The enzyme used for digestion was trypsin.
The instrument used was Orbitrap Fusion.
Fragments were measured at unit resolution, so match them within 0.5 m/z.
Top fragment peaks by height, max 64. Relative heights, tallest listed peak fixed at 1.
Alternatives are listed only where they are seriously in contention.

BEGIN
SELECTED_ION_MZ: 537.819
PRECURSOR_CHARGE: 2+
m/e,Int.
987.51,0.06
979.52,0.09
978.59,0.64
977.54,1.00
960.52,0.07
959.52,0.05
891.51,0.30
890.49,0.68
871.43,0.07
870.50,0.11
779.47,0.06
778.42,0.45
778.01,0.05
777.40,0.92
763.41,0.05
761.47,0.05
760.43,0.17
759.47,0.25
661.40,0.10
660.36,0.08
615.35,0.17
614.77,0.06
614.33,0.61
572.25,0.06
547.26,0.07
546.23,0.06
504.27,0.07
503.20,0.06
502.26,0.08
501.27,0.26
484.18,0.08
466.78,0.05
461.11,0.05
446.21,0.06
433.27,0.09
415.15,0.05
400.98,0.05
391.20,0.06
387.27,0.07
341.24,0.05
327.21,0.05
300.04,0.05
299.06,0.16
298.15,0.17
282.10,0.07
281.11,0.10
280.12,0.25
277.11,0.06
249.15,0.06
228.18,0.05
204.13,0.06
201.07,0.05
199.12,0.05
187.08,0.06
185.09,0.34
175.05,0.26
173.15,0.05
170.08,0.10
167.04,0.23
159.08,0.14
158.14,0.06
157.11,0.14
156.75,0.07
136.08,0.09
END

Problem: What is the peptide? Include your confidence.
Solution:
1) PSLYLNLVR (prob. 99%)

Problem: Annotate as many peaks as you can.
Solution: y8 at 977.54 | y6 at 777.40 | y7 at 890.49 | y8 isotope at 978.59 | y5 at 614.33 | b2 at 185.09 | y7 isotope at 891.51 | y1 at 175.05 | y4 at 501.27 | b3-H2O at 280.12 | b2-H2O at 167.04 | b3 at 298.15 | a2 or y1-H2O at 157.11 | imm. Y at 136.08 | a6 at 660.36 | y4-NH3 at 484.18 | y4 isotope at 502.26 | y3 at 387.27 | y8-NH3 at 960.52 | a5 at 546.23 | b4 at 461.11 | y8-H2O at 959.52